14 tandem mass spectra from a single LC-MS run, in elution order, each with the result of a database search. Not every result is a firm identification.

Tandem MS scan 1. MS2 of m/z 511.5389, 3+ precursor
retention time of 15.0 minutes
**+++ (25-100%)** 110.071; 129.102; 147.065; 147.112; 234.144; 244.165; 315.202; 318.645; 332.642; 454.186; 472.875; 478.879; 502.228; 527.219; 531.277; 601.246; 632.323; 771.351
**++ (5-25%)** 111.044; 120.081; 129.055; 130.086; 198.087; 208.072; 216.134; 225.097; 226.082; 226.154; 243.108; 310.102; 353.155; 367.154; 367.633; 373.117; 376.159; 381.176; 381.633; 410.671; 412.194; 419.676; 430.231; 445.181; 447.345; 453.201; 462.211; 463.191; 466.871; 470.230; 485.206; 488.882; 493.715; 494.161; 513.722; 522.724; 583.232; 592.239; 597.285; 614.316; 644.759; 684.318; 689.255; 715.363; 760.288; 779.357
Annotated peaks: {"y1 +K": 147.112, "y2 +S": 234.144, "y5 +SFE": 597.285, "y6 +S": 684.318, "y7 +S": 771.351, "b6++": 381.633, "y1-H2O": 129.102, "y1-NH3": 130.086, "y2-H2O": 216.134, "b4-H3PO4": 412.194, "b5-H3PO4": 527.219, "b6-H3PO4++": 332.642, "b6-NH3++": 373.117, "b7-H3PO4++": 376.159, "b8-H3PO4++": 419.676, "b9-H3PO4++": 463.191, "b11-H3PO4++": 601.246, "b12-H3PO4++": 644.759, "parent-H3PO4+++": 478.879, "internal-HS": 225.097, "imm H": 110.071, "imm F": 120.081}
Candidate: REGS(ph)DHSSSFESK
Probability: 95%
Precursor error: +0.5 ppm
Precursor neutral mass: 1531.595 Da
Order not fixed by the main ion series: R1-H6, S9-E11

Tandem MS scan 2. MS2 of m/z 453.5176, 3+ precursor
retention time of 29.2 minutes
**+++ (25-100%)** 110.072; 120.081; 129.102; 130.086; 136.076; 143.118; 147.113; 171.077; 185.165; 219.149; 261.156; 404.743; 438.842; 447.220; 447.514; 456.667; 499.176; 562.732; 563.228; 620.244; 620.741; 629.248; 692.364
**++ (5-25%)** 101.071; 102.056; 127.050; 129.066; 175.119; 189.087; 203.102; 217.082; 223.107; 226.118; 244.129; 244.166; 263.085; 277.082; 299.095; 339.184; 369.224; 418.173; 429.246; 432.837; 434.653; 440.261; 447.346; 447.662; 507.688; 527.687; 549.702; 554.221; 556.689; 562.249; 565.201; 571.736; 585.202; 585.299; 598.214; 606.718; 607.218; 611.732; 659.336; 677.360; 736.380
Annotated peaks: {"y1 +K": 147.113, "y2 +N": 261.156, "y4 +GE": 447.220, "y5 +D": 562.249, "y10++": 571.736, "y11++ +D": 629.248, "b2 +TD": 217.082, "y1-H2O": 129.102, "y1-NH3": 130.086, "y2-NH3": 244.129, "y8-NH3++": 456.667, "y10-H2O++": 562.732, "y10-NH3++": 563.228, "y11-H2O++": 620.244, "y11-NH3++": 620.741, "a2": 189.087, "parent-H2O+++": 447.514, "imm E": 102.056}
Candidate: TDNVEVTDGENK plus a calcium ion in place of two protons (+37.947 Da), site not determined
Probability: 90%
Precursor neutral mass: 1357.531 Da

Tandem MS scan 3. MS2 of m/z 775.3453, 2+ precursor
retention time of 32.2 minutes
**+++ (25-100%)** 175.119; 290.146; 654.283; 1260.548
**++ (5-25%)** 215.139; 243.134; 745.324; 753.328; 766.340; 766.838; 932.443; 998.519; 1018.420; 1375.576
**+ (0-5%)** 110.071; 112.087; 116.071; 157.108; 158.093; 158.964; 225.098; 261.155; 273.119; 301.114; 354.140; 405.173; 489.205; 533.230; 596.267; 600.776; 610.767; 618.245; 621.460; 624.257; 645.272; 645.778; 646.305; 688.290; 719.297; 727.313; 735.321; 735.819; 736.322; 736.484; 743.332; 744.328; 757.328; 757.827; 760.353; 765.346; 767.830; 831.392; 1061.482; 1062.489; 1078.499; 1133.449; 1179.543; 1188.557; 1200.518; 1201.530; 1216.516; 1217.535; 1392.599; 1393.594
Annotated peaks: none made
Candidate: not identified
Precursor neutral mass: 1548.676 Da

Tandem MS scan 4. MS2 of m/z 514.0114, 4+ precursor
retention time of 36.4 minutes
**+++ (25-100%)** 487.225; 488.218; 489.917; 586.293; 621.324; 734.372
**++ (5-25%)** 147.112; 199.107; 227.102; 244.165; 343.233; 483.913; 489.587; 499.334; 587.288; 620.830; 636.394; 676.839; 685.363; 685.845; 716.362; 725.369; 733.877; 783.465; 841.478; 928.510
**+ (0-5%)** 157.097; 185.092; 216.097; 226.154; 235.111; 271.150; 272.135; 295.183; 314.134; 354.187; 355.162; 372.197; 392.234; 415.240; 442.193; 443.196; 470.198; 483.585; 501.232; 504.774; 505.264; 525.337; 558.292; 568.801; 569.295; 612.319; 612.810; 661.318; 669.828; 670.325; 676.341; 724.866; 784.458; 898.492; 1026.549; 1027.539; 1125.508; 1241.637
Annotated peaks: {"y1 +K": 147.112, "y3 +PV": 343.233, "y4 +R": 499.334, "y5 +H": 636.394, "y6 +F": 783.465, "y6++": 392.234, "y7 +N(deam)": 898.492, "y8 +Q": 1026.549, "y10 +SQ": 1241.637, "y10++": 621.324, "y11++ +E": 685.845, "y12++ +P": 734.372, "y12+++": 489.917, "b2 +RN": 271.150, "b3 +T": 372.197, "b4 +D": 487.225, "b5 +V": 586.293, "y8-NH3++": 505.264, "y9-NH3++": 569.295, "y10-H2O++": 612.319, "y10-NH3++": 612.810, "y11-H2O++": 676.839, "y12-H2O++": 725.369, "b3-H2O": 354.187, "b4-NH3": 470.198, "b4-H2O++": 235.111, "internal-PE-CO": 199.107, "internal-NT": 216.097, "internal-PE": 227.102, "internal-PES": 314.134, "internal-PESQ": 442.193}
Candidate: RNTDVPESQQN(deam)FHRPVK
Probability: 98%
Precursor error: +1.4 ppm
Precursor neutral mass: 2052.016 Da
Order not fixed by the main ion series: R1-N2, S8-Q9, P15-V16

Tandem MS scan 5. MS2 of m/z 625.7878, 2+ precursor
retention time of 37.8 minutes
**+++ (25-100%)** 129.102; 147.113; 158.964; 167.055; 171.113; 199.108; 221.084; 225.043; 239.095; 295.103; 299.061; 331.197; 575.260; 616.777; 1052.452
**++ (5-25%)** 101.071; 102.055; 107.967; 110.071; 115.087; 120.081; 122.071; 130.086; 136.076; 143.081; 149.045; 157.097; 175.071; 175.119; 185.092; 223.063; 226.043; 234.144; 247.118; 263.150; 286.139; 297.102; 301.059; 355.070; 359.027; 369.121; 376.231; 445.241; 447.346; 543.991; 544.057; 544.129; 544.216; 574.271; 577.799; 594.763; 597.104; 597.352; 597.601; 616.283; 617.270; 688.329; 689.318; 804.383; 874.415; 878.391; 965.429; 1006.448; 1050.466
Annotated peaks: {"y1 +K": 147.113, "y2 +S": 234.144, "y3 +P": 331.197, "y4 +N": 445.241, "y6 +NE": 688.329, "y7 +W(kyn)": 878.391, "y8 +S": 965.429, "y9 +S": 1052.452, "y10++ +P": 575.260, "b2 +TP": 199.108, "b3 +S": 286.139, "y1-H2O": 129.102, "y1-NH3": 130.086, "a2": 171.113, "parent-H2O++": 616.777, "parent-NH3++": 617.270, "imm E": 102.055}
Candidate: TPSSW(kyn)NENPSK
Probability: 90%
Precursor error: +2.8 ppm
Precursor neutral mass: 1249.561 Da
Order not fixed by the main ion series: N6-E7

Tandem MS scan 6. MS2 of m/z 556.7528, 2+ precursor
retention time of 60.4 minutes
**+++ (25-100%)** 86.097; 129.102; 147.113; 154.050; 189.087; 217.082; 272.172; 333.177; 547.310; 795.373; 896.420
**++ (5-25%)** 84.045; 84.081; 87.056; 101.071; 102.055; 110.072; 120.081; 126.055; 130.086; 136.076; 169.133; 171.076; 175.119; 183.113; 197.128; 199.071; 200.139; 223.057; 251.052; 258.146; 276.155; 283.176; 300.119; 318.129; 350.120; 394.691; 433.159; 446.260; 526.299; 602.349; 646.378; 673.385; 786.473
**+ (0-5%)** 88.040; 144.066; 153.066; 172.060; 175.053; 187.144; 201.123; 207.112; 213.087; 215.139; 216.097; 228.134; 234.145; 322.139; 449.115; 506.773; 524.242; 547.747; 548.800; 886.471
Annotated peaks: {"y1 +K": 147.113, "y2 +E": 276.155, "y3 +G": 333.177, "y4 +I": 446.260, "y5 +T": 547.310, "y6 +V": 646.378, "y7 +C(mmts)": 795.373, "y8 +T": 896.420, "b2 +SE": 217.082, "b3 +T": 318.129, "y1-H2O": 129.102, "y1-NH3": 130.086, "y2-H2O": 258.146, "b2-H2O": 199.071, "b3-H2O": 300.119, "b4-H2O": 449.115, "a2": 189.087, "parent-H2O++": 547.747, "internal-VT-H2O": 183.113, "internal-TI-CO": 187.144, "internal-TI-H2O": 197.128, "internal-VT": 201.123, "internal-TI": 215.139, "internal-TC(mmts)-CO": 223.057, "internal-TC(mmts)": 251.052, "internal-TC(mmts)V": 350.120, "imm E-H2O": 84.045, "imm K-NH3": 84.081, "imm L/I": 86.097, "imm E": 102.055}
Candidate: SETC(mmts)VTIGEK
Probability: 99%
Precursor error: +1.9 ppm
Precursor neutral mass: 1111.491 Da
Order not fixed by the main ion series: S1-E2

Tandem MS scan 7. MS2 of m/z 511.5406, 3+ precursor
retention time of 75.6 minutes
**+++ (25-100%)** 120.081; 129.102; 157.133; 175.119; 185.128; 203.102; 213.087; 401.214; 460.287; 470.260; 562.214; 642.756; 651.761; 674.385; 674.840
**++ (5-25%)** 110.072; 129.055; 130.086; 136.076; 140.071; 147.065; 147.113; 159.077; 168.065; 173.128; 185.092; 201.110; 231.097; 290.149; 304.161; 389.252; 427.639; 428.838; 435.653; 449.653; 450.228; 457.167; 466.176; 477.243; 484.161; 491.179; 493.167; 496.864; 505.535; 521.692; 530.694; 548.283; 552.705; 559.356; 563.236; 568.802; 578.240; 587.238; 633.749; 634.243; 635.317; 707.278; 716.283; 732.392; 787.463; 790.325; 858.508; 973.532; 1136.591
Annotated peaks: {"y1 +R": 175.119, "y2 +E": 304.161, "y3 +P": 401.214, "y3++": 201.110, "y4 +F": 548.283, "y5 +S": 635.317, "y7++ +E(ca)E": 466.176, "y8++ +E": 530.694, "y9++ +L": 587.238, "y10++ +E": 651.761, "y11++ +E": 716.283, "b2 +TE": 231.097, "y7-H2O++": 457.167, "y8-H2O++": 521.692, "y9-H2O++": 578.240, "y10-H2O++": 642.756, "y11-H2O++": 707.278, "b2-H2O": 213.087, "a2": 203.102, "parent-H2O+++": 505.535, "imm F": 120.081}
Candidate: TEELEEESFPER plus a calcium ion in place of two protons (+37.947 Da), site not determined
Probability: 90%
Precursor neutral mass: 1531.600 Da

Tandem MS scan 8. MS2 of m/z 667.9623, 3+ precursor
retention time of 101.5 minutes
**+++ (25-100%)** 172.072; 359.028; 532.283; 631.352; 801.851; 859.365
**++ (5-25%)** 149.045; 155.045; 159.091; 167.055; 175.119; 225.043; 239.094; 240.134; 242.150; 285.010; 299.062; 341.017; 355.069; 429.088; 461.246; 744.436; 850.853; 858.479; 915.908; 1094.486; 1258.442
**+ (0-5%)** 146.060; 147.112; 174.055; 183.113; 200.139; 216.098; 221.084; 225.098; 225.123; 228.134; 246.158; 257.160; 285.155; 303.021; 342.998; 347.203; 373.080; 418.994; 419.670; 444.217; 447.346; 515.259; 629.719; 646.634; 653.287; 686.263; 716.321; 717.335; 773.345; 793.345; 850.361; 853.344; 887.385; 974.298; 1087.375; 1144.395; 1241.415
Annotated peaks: {"y1 +R": 175.119, "y2 +A": 246.158, "y3 +T": 347.203, "y4 +N": 461.246, "y5 +A": 532.283, "y6 +V": 631.352, "y7 +L": 744.436, "y8 +N": 858.479, "y13++": 716.321, "y14++ +N": 773.345, "y15++ +G": 801.851, "y16++ +D": 859.365, "y17++ +I": 915.908, "b2 +GN": 172.072, "b3 +I": 285.155, "b11": 1144.395, "b12 +N": 1258.442, "y4-NH3": 444.217, "y5-NH3": 515.259, "y15-NH3++": 793.345, "y16-H2O++": 850.361, "y16-NH3++": 850.853, "b2-NH3": 155.045, "b7-NH3": 653.287, "b12-NH3": 1241.415, "a3": 257.160, "internal-NI-CO": 200.139, "internal-NT": 216.098, "internal-NI": 228.134}
Candidate: GNIDGNVSC(mmts)SENLVANTAR, carrying a sodium ion in place of a proton (+21.982 Da) at an undetermined site
Probability: 90%
Precursor neutral mass: 2000.865 Da

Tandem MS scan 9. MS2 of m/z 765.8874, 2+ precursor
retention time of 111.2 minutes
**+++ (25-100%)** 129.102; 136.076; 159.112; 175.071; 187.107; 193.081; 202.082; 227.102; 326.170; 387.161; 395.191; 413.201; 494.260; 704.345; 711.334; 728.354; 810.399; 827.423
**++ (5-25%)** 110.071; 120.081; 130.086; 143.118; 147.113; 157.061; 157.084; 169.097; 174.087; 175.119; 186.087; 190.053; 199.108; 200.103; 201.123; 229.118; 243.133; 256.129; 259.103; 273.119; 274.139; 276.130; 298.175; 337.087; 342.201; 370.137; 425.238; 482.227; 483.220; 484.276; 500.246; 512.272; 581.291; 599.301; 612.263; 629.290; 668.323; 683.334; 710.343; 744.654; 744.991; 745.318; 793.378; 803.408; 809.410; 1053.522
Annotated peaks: {"y2 +SS": 193.081, "y7": 704.345, "y8 +V": 803.408, "b2 +NS": 202.082, "b3 +G": 259.103, "b4 +Q": 387.161, "b5 +I": 500.246, "b6 +E": 629.290, "b7 +V": 728.354, "b8 +V": 827.423, "b10 +PE": 1053.522, "y2-H2O": 175.071, "y3-H2O": 274.139, "b4-NH3": 370.137, "b5-NH3": 483.220, "b6-NH3": 612.263, "b7-H2O": 710.343, "b7-NH3": 711.334, "b8-H2O": 809.410, "b8-NH3": 810.399, "a2": 174.087, "internal-VS-CO": 159.112, "internal-VS-H2O": 169.097, "internal-GQ": 186.087, "internal-VS": 187.107, "internal-PE-CO": 199.108, "internal-EV-CO": 201.123, "internal-PE": 227.102, "internal-EV": 229.118, "internal-IE": 243.133, "internal-SGQ": 273.119, "internal-VPE": 326.170, "internal-IEV": 342.201, "internal-PEVS": 413.201, "internal-EVVP": 425.238, "internal-PEVSV": 512.272, "internal-PEVSVS": 599.301}
Candidate: NSGQIEVVPEVSVSS
Probability: 99%
Precursor error: +1.9 ppm
Precursor neutral mass: 1529.760 Da
Order not fixed by the main ion series: N1-S2, P9-E10, V11-V13

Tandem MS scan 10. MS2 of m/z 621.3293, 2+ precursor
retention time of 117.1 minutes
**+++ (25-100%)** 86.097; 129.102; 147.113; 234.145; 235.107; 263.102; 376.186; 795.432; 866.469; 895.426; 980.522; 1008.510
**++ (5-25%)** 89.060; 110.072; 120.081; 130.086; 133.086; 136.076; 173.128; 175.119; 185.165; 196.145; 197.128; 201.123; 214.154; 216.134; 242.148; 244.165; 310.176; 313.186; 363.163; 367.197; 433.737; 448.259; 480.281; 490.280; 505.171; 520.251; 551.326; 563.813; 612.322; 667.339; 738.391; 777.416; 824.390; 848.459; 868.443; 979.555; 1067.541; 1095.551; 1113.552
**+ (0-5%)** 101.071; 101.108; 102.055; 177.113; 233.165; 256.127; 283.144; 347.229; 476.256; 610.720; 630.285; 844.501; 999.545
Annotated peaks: none made
Candidate: no confident match
Precursor neutral mass: 1240.644 Da

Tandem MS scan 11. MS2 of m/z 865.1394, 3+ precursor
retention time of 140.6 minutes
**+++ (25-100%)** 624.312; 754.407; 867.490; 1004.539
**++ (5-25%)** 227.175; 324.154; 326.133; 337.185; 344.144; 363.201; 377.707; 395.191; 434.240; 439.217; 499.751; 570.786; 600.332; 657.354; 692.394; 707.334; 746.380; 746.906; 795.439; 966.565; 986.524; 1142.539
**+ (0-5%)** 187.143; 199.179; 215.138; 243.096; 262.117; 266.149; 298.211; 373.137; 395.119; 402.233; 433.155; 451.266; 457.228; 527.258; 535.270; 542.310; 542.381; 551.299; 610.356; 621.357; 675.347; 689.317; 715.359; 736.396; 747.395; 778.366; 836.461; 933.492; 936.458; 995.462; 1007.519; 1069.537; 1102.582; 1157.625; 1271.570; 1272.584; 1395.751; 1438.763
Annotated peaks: {"y4": 402.233, "y6 +PT": 600.332, "y7 +G": 657.354, "y8 +P": 754.407, "y8++": 377.707, "y9 +I": 867.490, "y10 +V": 966.565, "y14": 1395.751, "y15++ +P": 746.906, "y16++ +P": 795.439, "b2 +LL": 227.175, "b3 +A": 298.211, "b6 +PPE": 621.357, "b7 +A": 692.394, "b10 +PGS": 933.492, "b11 +A": 1004.539, "y8-H2O": 736.396, "b11-H2O": 986.524, "a2": 199.179, "internal-AW(kyn)": 262.117, "internal-APP": 266.149, "internal-PPE": 324.154, "internal-PPAA": 337.185, "internal-APPP": 363.201, "internal-APPE": 395.191, "internal-PPPAA": 434.240, "internal-PPAAW(kyn)": 527.258, "internal-PPPAAW(kyn)": 624.312}
Candidate: LLAPPEAPGSAPPPAAW(kyn)VIPGPTTGPK
Probability: 85%
Not ruled out: another sequence or form, probability 15%
Precursor error: +0.5 ppm
Precursor neutral mass: 2592.396 Da
Order not fixed by the main ion series: P4-E6, P8-S10, P14-W17, P22-T23, T24-K27

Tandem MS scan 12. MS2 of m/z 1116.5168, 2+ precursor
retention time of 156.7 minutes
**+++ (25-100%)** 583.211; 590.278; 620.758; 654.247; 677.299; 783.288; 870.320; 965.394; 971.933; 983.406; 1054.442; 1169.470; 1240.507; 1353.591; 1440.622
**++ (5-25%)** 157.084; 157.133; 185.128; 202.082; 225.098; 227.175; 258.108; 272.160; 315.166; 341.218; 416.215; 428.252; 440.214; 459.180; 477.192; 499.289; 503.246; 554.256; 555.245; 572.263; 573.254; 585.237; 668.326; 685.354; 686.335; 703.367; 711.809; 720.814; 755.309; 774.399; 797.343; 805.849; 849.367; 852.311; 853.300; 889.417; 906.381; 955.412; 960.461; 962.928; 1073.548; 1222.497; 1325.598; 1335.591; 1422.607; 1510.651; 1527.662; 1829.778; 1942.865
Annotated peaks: {"b2 +HS": 225.098, "b5 +DNE": 583.211, "b6 +A": 654.247, "b7 +E": 783.288, "b8 +S": 870.320, "b9 +I": 983.406, "b10 +A": 1054.442, "b11 +D": 1169.470, "b11++": 585.237, "b12 +A": 1240.507, "b12++": 620.758, "b13 +L": 1353.591, "b13++": 677.299, "b14 +S": 1440.622, "b14++": 720.814, "b15 +S": 1527.662, "b18 +TSN": 1829.778, "b19 +I": 1942.865, "b19++": 971.933, "y3-H2O": 272.160, "y5-H2O": 499.289, "y8-H2O": 774.399, "b8-H2O": 852.311, "b8-NH3": 853.300, "b9-H2O": 965.394, "b12-H2O": 1222.497, "b13-H2O": 1335.591, "b14-H2O": 1422.607, "b14-H2O++": 711.809, "b16-H2O++": 805.849, "b17-H2O++": 849.367, "b18-H2O++": 906.381, "b19-H2O++": 962.928, "a9": 955.412, "a13": 1325.598, "internal-IA-CO": 157.133, "internal-IA": 185.128, "internal-SN": 202.082, "internal-IL": 227.175, "internal-ADA": 258.108, "internal-SNI": 315.166, "internal-NIL": 341.218, "internal-TSNI": 416.215, "internal-SNIL": 428.252}
Candidate: HSDNEAESIADALSSTSNILAS
Probability: 99%
Precursor error: +0.0 ppm
Precursor neutral mass: 2231.019 Da
Order not fixed by the main ion series: H1-S2, D3-E5, T16-N18, L20-S22

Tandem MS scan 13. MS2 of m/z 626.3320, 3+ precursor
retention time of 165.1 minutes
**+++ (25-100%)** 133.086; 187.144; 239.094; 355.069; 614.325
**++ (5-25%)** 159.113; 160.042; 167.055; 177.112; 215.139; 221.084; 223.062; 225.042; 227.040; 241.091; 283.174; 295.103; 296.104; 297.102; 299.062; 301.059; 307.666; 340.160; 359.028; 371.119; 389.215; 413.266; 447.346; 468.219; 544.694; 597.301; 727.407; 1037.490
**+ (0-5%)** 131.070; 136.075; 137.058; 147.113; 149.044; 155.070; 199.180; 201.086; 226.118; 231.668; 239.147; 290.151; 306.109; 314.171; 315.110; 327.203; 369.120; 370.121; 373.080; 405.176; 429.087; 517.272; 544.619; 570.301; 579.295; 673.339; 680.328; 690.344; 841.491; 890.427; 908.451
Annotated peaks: {"y1 +K": 147.113, "y3 +NQ": 389.215, "y4 +Q": 517.272, "y5 +P": 614.325, "y5++": 307.666, "y6 +I": 727.407, "b2 +TI": 215.139, "b6": 690.344, "b8 +FA": 908.451, "b9 +E": 1037.490, "y5-NH3": 597.301, "a2": 187.144, "internal-AFA": 290.151, "internal-AEI": 314.171, "internal-PQN": 340.160, "internal-DW(kyn)V": 405.176, "internal-PQNQ": 468.219}
Candidate: TIDW(kyn)VAFAEIIPQNQK
Probability: 85%
Not ruled out: another sequence or form, probability 15%
Precursor error: +0.6 ppm
Precursor neutral mass: 1875.974 Da
Order not fixed by the main ion series: T1-I2, D3-A6, F7-A8, N14-Q15

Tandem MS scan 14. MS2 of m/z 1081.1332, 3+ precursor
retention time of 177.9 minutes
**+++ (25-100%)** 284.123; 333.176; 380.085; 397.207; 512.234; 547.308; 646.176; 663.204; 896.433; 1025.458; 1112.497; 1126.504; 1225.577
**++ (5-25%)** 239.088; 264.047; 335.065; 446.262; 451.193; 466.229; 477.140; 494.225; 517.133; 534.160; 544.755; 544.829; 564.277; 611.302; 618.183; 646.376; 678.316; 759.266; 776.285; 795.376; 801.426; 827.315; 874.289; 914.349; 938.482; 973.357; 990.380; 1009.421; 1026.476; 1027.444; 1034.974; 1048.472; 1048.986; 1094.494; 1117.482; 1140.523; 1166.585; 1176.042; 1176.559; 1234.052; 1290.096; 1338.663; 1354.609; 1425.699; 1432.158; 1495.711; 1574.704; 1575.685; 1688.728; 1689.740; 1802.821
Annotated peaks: {"y3 +GEK": 333.176, "y4 +I": 446.262, "y5 +T": 547.308, "y6 +V": 646.376, "y7 +C(mmts)": 795.376, "y8 +T": 896.433, "y9 +E": 1025.458, "y10 +S": 1112.497, "y11 +L": 1225.577, "y12 +L": 1338.663, "y13 +S": 1425.699, "y14 +C(mmts)": 1574.704, "y15 +N": 1688.728, "y20++": 1126.504, "y21++ +V": 1176.042, "y23++ +ID": 1290.096, "y24++ +E": 1354.609, "b3 +C(triox)NN": 380.085, "b4 +P": 477.140, "b5 +G": 534.160, "b6 +E": 663.204, "b7 +I": 776.285, "b9 +DV": 990.380, "y10-H2O": 1094.494, "b5-NH3": 517.133, "b6-NH3": 646.176, "b7-NH3": 759.266, "b8-NH3": 874.289, "b9-NH3": 973.357, "internal-NC(mmts)": 264.047, "internal-PGE": 284.123, "internal-PGEI": 397.207, "internal-PSHE": 451.193, "internal-PGEID": 512.234, "internal-PSHEL": 564.277, "internal-PGEIDV": 611.302, "internal-PSHELN": 678.316, "y15 isotope": 1689.740}
Candidate: C(triox)NNPGEIDVPSHELNC(mmts)SLLSETC(mmts)VTIGEK
Probability: 85%
Not ruled out: another sequence or form, probability 15%
Precursor error: +0.8 ppm
Precursor neutral mass: 3240.378 Da
Order not fixed by the main ion series: C1-N3, P10-L14, G27-K29

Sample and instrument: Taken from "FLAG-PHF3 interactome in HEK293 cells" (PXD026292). The material is from Homo sapiens. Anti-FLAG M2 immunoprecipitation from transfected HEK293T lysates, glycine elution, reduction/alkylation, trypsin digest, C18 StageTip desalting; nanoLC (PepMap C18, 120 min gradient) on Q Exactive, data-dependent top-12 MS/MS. Recorded for this sample: strain: HEK293T; material: cells (anti-FLAG immunoprecipitate); time: 48 h after transfection. The digestion used trypsin. Tandem mass spectra were obtained on Q Exactive by means of HCD fragmentation.